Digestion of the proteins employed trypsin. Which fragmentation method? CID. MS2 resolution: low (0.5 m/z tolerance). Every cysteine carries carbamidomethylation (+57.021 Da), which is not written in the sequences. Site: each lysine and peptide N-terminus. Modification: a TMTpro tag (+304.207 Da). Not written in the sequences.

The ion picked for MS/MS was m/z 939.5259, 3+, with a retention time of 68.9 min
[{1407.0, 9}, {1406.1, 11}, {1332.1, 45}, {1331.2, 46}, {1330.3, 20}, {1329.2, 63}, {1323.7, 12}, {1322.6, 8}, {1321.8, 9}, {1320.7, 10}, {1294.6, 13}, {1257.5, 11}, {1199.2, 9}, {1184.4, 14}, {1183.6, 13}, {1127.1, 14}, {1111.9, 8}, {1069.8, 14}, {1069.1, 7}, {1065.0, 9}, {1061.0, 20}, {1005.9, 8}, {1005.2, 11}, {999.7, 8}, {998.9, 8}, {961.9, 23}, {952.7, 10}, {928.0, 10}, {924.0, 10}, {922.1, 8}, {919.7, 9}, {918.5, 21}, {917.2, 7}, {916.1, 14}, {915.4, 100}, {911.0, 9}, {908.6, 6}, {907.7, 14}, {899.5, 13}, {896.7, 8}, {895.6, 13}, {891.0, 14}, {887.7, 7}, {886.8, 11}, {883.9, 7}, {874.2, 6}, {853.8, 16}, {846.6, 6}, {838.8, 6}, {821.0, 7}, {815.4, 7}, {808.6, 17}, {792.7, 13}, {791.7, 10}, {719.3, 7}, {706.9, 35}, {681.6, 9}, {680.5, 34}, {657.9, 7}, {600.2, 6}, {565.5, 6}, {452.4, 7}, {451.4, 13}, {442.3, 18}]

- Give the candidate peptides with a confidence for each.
  FLDQSGPPSGDVNSLDKK
Confidence: firm

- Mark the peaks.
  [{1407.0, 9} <none>, {1406.1, 11} <none>, {1332.1, 45} <none>, {1331.2, 46} <none>, {1330.3, 20} <none>, {1329.2, 63} <none>, {1323.7, 12} <none>, {1322.6, 8} <none>, {1321.8, 9} <none>, {1320.7, 10} <none>, {1294.6, 13} <none>, {1257.5, 11} <none>, {1199.2, 9} <none>, {1184.4, 14} <none>, {1183.6, 13} <y17(2+) or b17(2+)>, {1127.1, 14} <none>, {1111.9, 8} <y4>, {1069.8, 14} <none>, {1069.1, 7} <y15(2+)>, {1065.0, 9} <none>, {1061.0, 20} <none>, {1005.9, 8} <none>, {1005.2, 11} <y14(2+)>, {999.7, 8} <none>, {998.9, 8} <y3>, {961.9, 23} <y13(2+)>, {952.7, 10} <b6 or y13-18(2+)>, {928.0, 10} <none>, {924.0, 10} <none>, {922.1, 8} <none>, {919.7, 9} <none>, {918.5, 21} <none>, {917.2, 7} <none>, {916.1, 14} <none>, {915.4, 100} <none>, {911.0, 9} <none>, {908.6, 6} <none>, {907.7, 14} <none>, {899.5, 13} <none>, {896.7, 8} <b5 M+1>, {895.6, 13} <b5>, {891.0, 14} <none>, {887.7, 7} <none>, {886.8, 11} <none>, {883.9, 7} <y2>, {874.2, 6} <none>, {853.8, 16} <b14(2+)>, {846.6, 6} <none>, {838.8, 6} <none>, {821.0, 7} <none>, {815.4, 7} <none>, {808.6, 17} <b4>, {792.7, 13} <y9(2+)>, {791.7, 10} <none>, {719.3, 7} <none>, {706.9, 35} <y7(2+)>, {681.6, 9} <b3 M+1>, {680.5, 34} <b3>, {657.9, 7} <none>, {600.2, 6} <y5(2+)>, {565.5, 6} <b2>, {452.4, 7} <none>, {451.4, 13} <y1>, {442.3, 18} <none>]

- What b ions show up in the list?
  b2, b3, b4, b5 and b14.

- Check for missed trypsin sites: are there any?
  The chain stayed uncut after K17, which makes 1.

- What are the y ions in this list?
  y1, y2, y3, y4, y5, y7, y9, y13, y14 and y15.

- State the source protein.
  A-kinase anchor protein 13 (AKAP13, Q12802), residues 118 to 135.